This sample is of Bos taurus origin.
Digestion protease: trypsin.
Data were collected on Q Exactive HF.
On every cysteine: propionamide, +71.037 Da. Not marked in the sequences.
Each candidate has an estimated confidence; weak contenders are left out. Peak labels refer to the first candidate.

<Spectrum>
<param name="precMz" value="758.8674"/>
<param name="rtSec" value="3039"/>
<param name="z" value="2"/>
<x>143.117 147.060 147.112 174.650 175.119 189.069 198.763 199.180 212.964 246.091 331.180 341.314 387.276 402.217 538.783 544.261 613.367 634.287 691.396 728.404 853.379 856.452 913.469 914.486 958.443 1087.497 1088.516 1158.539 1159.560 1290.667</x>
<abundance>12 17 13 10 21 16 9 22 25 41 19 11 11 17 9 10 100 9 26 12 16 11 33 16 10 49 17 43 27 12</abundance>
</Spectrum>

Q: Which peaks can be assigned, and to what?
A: y1 +R 175.12, y3 +LV 387.28, y5 +PE 613.37, y6 +D 728.40, y7 +Q 856.45, y8 +G 913.47, y9++ +C 544.26, y10 +A 1158.54, b2 +GM 189.07, b3 +G 246.09

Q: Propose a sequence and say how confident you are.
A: GMGLACGQDPELVR
Chance of being right: 99%

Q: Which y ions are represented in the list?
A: y1, y3, y5, y6, y7, y8, y9 and y10.

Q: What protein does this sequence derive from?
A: Dihydropyrimidine dehydrogenase [NADP(+)] (DPYD, Q28007), residues 679 to 692.